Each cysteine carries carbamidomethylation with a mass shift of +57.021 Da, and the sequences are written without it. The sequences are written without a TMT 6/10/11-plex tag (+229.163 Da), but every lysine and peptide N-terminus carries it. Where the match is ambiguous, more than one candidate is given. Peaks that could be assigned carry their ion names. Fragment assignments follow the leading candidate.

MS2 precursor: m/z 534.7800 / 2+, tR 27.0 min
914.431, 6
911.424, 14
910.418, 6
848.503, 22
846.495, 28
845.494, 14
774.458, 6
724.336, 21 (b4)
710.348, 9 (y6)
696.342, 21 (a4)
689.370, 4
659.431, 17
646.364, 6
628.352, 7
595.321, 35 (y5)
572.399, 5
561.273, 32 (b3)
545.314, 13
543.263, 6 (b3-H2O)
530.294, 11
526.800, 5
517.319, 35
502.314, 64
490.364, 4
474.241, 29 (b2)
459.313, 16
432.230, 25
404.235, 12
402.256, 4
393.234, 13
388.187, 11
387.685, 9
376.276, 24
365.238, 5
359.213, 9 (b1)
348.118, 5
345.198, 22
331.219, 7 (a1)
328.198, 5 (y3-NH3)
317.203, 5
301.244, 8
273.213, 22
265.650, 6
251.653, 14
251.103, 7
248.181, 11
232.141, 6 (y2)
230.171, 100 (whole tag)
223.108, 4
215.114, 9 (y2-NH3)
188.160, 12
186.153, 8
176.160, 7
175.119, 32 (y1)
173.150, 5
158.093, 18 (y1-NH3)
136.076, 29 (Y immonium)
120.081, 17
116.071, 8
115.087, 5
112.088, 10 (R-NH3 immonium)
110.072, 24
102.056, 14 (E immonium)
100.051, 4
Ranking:
1. EDSYLGR, very strong, 99%
Modifications: only the fixed ones
Molecular formula: C43[13C]4H74N11[15N]O16
Precursor mass error: +0.4 ppm
Bond coverage: 6 of 6
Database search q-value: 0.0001
Protein's organism: Mus musculus
Neutral mass: 1067.545 Da
Order not fixed by the main ion series: none

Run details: Sample organism: Mus musculus. Conditions of this sample: material: skeletal muscle. Protease used: trypsin. Spectra from Q Exactive HF.